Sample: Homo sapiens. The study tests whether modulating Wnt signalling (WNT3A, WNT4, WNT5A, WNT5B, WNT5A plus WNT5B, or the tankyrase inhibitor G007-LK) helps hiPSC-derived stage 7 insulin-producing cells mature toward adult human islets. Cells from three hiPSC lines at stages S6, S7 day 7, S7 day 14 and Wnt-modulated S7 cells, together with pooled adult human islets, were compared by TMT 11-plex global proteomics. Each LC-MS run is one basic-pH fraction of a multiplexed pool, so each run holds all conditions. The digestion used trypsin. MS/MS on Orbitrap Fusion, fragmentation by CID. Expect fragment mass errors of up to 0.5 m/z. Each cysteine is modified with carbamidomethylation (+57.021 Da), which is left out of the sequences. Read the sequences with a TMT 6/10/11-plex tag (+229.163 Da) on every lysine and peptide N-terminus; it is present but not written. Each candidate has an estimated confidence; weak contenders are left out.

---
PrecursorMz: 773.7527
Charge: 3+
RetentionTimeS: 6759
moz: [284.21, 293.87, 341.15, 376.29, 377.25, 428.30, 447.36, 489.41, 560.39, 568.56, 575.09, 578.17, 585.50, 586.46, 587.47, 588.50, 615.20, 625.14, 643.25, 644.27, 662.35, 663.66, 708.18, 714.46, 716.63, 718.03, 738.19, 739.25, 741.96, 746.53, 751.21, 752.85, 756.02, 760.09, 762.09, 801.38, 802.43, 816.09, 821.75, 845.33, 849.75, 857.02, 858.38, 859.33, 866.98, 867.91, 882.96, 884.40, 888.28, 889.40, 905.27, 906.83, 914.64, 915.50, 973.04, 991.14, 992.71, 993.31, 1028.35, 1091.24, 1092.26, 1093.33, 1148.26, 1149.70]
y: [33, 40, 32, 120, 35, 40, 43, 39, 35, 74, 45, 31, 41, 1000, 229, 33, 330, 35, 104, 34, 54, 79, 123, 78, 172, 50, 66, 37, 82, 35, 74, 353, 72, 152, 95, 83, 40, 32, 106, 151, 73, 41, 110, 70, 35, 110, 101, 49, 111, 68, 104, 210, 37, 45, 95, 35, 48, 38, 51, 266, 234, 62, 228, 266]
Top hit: VVAYNEWGPGESSQPIK [0.99]
PTMs: only the fixed ones
Formula: C100[13C]8H165N23[15N]2O31
Calculated mass: 2318.2312 Da
Precursor error: +2.2 ppm
Backbone bonds with an ion: 10 of 16
Protein match: Netrin receptor DCC (DCC, P43146)
Measured neutral mass: 2318.236 Da
Residues whose order the peaks leave open: V1-V2, A3-Y4, N5-E6, P9-E11, P15-I16
Fragment assignments: y9^2 586.46; y10^2 615.20; b7 1091.24; b8 1148.26; b15-H2O^2 906.83; b11^2 716.63; b12^2 760.09; y11^2 708.18; y1 376.29; y6 888.28; b14-H2O^2 858.38; b14^2 867.91; b6 905.27; y5 801.38; y4 714.46; y6 isotope 889.40; b4 662.35; b2 428.30; y5 isotope 802.43; y1 isotope 377.25